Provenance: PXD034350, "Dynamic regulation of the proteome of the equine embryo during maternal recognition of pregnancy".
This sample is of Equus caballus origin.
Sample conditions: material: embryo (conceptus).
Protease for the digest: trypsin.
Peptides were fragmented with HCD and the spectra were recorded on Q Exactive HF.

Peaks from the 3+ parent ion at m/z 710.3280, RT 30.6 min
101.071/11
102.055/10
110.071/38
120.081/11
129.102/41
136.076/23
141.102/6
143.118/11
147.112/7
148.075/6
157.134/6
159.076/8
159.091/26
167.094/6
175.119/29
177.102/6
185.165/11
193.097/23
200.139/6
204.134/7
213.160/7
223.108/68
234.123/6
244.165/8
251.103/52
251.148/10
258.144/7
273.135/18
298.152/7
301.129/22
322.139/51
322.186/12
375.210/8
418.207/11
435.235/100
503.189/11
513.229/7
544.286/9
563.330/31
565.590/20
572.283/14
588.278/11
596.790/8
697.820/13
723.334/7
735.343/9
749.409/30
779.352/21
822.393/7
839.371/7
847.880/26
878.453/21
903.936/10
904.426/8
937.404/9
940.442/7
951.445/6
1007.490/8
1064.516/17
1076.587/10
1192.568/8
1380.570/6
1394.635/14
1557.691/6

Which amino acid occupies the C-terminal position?
Arginine, written R.

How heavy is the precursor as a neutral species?
The calculation (m/z − 1.00728) × 3 returns 2127.962 Da.

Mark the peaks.
175.119 y1 +R, 435.235 y3 +PY, 563.330 y4 +K, 749.409 y5 +W, 375.210 y5(2+), 878.453 y6 +E, 1007.490 y7 +E, 1064.516 y8 +G, 1192.568 y9 +Q, 596.790 y9(2+), 1394.635 y11 +SD, 697.820 y11(2+), 1557.691 y12 +Y, 779.352 y12(2+), 904.426 y14(2+) +IH, 251.103 b2 +SY, 322.139 b3 +A, 572.283 b5 +IH, 735.343 b6 +Y, 937.404 b8 +SD, 1380.570 b12, 847.880 b14(2+) +WK, 418.207 y3-17, 588.278 y9-17(2+), 223.108 a2, 544.286 a5, 273.135 internal HY-28, 301.129 internal HY, 322.186 internal AIH, 503.189 internal HYSD, 101.071 immonium Q, 102.055 immonium E, 110.071 immonium H, 136.076 immonium Y, 159.091 immonium W

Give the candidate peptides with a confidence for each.
SYAIHYSDQGEEWKPYR
ID confidence: 99%

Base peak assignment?
The m/z 435.235 peak is y3, meaning the last 3 residues (PYR), charge 1+.